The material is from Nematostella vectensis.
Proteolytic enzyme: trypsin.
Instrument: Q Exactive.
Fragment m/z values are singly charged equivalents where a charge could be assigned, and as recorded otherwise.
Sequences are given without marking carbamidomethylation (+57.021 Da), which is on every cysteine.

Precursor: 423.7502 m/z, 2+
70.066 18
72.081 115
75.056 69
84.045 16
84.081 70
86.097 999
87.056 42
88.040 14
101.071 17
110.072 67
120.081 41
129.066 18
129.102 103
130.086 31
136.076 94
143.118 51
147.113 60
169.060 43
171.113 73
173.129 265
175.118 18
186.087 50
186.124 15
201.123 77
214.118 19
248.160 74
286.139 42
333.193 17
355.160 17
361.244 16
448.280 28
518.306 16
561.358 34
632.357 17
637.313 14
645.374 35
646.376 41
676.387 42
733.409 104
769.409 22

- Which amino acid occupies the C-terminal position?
  Lysine, K.

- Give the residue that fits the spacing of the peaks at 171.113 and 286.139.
  Here the gap is 115.026, a match for aspartate (D) with its residue mass of 115.027.

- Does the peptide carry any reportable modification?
  The answer is no.

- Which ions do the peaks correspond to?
  147.11 [y1]; 248.16 [y2]; 361.24 [y3]; 448.28 [y4]; 561.36 [y5]; 676.39 [y6]; 733.41 [y7]; 171.11 [b2]; 286.14 [b3]; 129.10 [y1-H2O]; 130.09 [y1-NH3]; 143.12 [a2]; 173.13 [internal-IS-CO]; 201.12 [internal-IS]; 84.08 [imm K-NH3]; 86.10 [imm L/I]; 88.04 [imm D]

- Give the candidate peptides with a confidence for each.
  LGDISITK
How sure: 0.99

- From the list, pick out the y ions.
  y1, y2, y3, y4, y5, y6 and y7.

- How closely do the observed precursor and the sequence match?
  The expected m/z is 423.7502, making the error 0.0 ppm.

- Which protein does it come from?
  Vitellogenin (NEMVEDRAFT_v1g205229, A7S177), residues 882 to 889.